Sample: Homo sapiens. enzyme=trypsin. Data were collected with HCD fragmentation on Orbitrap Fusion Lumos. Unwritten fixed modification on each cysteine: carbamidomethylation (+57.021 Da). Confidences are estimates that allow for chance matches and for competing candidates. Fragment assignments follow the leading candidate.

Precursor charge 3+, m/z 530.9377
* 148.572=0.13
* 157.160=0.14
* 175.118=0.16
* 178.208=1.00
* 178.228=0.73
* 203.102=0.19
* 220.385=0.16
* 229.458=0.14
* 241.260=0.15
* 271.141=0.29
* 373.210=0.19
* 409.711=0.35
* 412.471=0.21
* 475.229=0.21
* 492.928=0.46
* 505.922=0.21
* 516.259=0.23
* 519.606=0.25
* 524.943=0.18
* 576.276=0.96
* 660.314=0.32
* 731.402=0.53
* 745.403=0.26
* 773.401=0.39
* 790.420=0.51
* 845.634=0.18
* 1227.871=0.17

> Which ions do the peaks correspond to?
175.118 -> y1; 475.229 -> y4; 576.276 -> y5; 409.711 -> y6(2+); 516.259 -> b4; 660.314 -> b6; 773.401 -> b7; 745.403 -> a7; 524.943 -> precursor-18(3+)

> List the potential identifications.
RPFDSGLK[GG]TEGNR, very strong, 99%